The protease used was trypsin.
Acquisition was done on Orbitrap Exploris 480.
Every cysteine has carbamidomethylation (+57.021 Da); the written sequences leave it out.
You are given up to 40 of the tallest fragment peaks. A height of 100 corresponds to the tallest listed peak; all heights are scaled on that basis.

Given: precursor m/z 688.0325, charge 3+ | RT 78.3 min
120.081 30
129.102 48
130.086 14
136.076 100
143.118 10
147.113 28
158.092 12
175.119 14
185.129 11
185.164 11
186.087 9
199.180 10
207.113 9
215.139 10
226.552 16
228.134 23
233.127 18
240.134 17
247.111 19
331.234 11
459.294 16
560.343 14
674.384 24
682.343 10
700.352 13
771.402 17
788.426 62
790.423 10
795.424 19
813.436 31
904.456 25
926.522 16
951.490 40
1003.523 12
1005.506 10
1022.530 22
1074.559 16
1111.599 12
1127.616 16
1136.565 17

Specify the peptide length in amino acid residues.
The peptide is 19 residues long.

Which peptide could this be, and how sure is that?
EKLAEELLNAYNNTGAAIK
ID confidence: 0.99

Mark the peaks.
129.102	y1-H2O
130.086	y1-NH3
136.076	imm(Y)
147.113	y1
158.092	int NA-CO
185.129	int LA
186.087	int NA
228.134	int LN
240.134	b2-H2O
331.234	y3
459.294	y5
560.343	y6
674.384	y7
700.352	b6
771.402	y8-NH3
788.426	y8
795.424	b7-H2O
813.436	b7
926.522	b8
951.490	y9
1005.506	y10-NH3
1022.530	y10
1111.599	b10
1136.565	y11

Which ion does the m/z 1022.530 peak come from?
Identity of m/z 1022.530: y10 - the last 10 residues (AYNNTGAAIK), charge 1+.

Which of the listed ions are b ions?
b6, b7, b8 and b10.